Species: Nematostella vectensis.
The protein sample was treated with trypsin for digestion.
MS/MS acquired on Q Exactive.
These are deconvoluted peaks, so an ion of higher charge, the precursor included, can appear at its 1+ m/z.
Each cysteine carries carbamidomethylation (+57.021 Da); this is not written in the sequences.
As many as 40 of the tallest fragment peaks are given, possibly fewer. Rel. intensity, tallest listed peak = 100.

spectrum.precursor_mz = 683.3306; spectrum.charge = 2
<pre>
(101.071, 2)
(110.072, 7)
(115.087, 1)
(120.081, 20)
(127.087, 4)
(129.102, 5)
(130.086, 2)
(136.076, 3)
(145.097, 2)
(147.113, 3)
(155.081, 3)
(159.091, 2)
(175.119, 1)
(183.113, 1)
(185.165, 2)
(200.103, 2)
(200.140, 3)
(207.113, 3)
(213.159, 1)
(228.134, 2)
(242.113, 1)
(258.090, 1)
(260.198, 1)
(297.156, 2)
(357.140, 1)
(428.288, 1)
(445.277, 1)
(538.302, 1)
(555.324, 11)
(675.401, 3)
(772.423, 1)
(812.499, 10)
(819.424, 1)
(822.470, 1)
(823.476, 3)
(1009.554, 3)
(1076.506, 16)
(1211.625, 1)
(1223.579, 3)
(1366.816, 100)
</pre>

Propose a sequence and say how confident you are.
AAFPCFDEPALK [0.99]

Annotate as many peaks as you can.
147.113 is y1+ +K, 260.198 is y2+ +L, 428.288 is y4+ +PA, 819.424 is y7+ +FDE, 1076.506 is y9+ +PC, 1223.579 is y10+ +F, 129.102 is y1-H2O+, 130.086 is y1-NH3+, 115.087 is a2+, 120.081 is imm F

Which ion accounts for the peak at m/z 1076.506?
m/z 1076.506 corresponds to y9+, i.e. the last 9 residues (PCFDEPALK), charge 1+.

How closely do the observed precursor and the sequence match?
The deviation from the calculated m/z of 683.3290 is +2.3 ppm.

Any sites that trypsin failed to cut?
Missed cleavages: none.

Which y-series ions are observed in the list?
y1, y2, y4, y7, y9 and y10.